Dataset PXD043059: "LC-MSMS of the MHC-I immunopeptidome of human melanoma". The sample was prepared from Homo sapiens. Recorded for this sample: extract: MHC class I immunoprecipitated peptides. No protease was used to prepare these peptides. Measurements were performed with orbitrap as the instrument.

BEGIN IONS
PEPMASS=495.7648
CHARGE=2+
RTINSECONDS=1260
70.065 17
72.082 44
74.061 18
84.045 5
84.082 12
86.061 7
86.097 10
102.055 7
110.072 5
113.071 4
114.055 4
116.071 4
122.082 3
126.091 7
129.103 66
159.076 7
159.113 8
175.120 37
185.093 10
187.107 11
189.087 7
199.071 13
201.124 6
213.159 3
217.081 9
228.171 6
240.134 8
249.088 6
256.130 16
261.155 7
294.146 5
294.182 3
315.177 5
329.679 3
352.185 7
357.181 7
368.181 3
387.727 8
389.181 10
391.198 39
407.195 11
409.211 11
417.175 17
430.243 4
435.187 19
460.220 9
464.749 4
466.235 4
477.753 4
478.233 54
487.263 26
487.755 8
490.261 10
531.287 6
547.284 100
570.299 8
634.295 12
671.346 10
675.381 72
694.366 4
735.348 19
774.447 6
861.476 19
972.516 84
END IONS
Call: ESVKGSLDR
Conf.: 0.99
Calculated mass: 989.5142 Da
Precursor error: +0.9 ppm
Bond coverage: 6 of 8
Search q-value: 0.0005
Protein: DCN1-like protein 1 (DCUN1D1, Q96GG9)
Residues the ladder does not order: S6-D8
Explained peaks:
imm. V 72.082
imm. E-H2O 84.045
imm. K-NH3 84.082
imm. L/I 86.097
a1 102.055
y1 175.120
a2 189.087
b2-H2O 199.071
b2 217.081
y6-NH3++ 329.679
y7++ 387.727
y4 490.261
y5 547.284
b6-H2O 570.299
y6 675.381
y7 774.447
y8 861.476